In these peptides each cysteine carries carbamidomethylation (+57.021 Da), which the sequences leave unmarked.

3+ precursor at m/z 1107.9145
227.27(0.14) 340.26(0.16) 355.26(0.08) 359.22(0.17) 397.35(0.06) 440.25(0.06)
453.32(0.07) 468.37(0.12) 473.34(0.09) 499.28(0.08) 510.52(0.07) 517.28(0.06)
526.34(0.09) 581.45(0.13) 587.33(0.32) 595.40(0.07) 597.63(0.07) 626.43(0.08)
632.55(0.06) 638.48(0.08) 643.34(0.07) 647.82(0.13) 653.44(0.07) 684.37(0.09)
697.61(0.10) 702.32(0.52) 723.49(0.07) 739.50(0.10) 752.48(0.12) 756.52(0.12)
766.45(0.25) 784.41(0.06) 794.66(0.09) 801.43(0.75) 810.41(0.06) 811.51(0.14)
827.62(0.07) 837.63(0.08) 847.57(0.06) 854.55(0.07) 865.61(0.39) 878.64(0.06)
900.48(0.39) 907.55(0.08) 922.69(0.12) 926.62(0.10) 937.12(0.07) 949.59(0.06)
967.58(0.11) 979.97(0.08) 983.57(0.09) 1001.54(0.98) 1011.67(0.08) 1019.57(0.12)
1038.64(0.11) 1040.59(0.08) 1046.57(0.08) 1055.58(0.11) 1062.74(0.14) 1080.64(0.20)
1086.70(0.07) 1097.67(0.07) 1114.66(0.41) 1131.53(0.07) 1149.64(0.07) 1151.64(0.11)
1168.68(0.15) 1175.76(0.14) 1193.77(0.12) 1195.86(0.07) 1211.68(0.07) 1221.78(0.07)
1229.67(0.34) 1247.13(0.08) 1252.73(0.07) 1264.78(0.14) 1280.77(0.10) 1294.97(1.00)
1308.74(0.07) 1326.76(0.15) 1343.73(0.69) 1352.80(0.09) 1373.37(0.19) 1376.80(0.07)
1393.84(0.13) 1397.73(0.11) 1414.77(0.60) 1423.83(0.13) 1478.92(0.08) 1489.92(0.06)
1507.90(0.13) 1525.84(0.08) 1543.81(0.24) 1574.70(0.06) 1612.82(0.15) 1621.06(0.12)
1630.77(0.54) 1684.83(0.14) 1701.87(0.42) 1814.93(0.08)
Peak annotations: 359.22: y3 +PSR; 473.34: y4 +N; 587.33: y5 +N; 702.32: y6 +D; 801.43: y7 +V; 900.48: y8 +V; 1001.54: y9 +T; 1114.66: y10 +I; 1229.67: y11 +D; 1343.73: y12 +N; 1414.77: y13 +A; 1543.81: y14 +E; 1630.77: y15 +S; 1701.87: y16 +A; 1814.93: y17 +L; 227.27: b2 +II; 340.26: b3 +I; 453.32: b4 +L; 510.52: b5 +G; 581.45: b6 +A; 638.48: b7 +G; 766.45: b8 +Q; 865.61: b9 +V; 922.69: b10 +G; 1080.64: b12 +GT; 1193.77: b13 +L; 1264.78: b14 +A; 1393.84: b15 +E; 697.61: b15^2; 1507.90: b16 +N; 1621.06: b17 +L; 684.37: y6-18; 784.41: y7-17; 983.57: y9-18; 1097.67: y10-17; 1326.76: y12-17; 1525.84: y14-18; 1612.82: y15-18; 1684.83: y16-17; 847.57: b9-18; 1062.74: b12-18; 1175.76: b13-18; 1376.80: b15-17; 1489.92: b16-18; 837.63: a9 or b18-18^2; 1397.73: y13-17 or y28-18^2
Call: IIILGAGQVGGTLAENLASEANDITVVDNNPSR, 99%
Modifications: none
Backbone bonds with an ion: 28 of 32
Observed mass: 3320.722 Da
Order taken from the database: G11-T12, P31-R33

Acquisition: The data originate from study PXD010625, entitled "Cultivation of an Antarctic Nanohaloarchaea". Recorded for this sample: run type: fraction series; organism: Candidatus Nanohaloarchaeum antarcticus with Halorubrum lacusprofundi (enrichment co-culture); material: cells (whole cell protein extract); extract: SDS-PAGE gel slice, in-gel trypsin digest; fraction: gel slice 52-95 kDa. Enzyme: trypsin. The spectra were recorded on Orbitrap Fusion Lumos. Low-resolution MS/MS; allow 0.5 m/z on fragment masses.